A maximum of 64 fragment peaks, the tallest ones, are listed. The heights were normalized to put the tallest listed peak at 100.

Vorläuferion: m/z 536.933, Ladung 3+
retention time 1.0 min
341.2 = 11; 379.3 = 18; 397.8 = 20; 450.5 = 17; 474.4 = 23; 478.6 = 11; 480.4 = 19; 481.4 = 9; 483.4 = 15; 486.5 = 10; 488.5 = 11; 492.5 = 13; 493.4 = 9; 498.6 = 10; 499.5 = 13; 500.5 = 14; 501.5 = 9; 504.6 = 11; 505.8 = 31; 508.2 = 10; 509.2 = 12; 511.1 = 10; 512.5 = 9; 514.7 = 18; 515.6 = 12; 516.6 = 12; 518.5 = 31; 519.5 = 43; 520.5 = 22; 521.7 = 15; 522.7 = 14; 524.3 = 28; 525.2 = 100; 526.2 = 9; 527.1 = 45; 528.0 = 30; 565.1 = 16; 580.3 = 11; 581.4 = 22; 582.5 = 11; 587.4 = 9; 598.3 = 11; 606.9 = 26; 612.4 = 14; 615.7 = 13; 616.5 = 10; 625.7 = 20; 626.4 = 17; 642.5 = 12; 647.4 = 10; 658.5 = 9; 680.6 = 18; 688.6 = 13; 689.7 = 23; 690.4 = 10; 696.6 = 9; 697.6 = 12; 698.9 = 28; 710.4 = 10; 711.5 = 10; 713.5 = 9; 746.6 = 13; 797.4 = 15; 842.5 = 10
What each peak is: 341.2 [b3], 379.3 [y3], 450.5 [b9²⁺], 480.4 [y4], 505.8 [b10-H2O²⁺], 581.4 [y5], 612.4 [b6], 698.9 [y13²⁺], 710.4 [y6], 713.5 [b7], 797.4 [y7]
Candidate: [+26.0157]-DAQSALTVSETTFGR
Posterior probability: 85%
Also possible: something unlisted, probability 15%
Mods: an acetaldehyde adduct on the N-terminus
Explained intensity: 18%
Observed mass: 1607.777 Da
Order not fixed by the main ion series: D1-A2, S4-L6, F13-R15

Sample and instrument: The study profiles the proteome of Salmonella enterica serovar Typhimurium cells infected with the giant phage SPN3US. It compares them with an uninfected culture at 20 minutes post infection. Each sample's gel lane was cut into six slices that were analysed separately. Cells pelleted and boiled in SDS buffer; SDS-PAGE with six gel slices per lane; TCEP reduction, iodoacetamide alkylation, trypsin digestion; label-free HPLC-ESI-MS/MS on an LTQ Orbitrap Velos Pro. The sample was digested using trypsin. Acquisition was done on LTQ Orbitrap Velos. The fragment scans are low resolution (about ±0.5 m/z).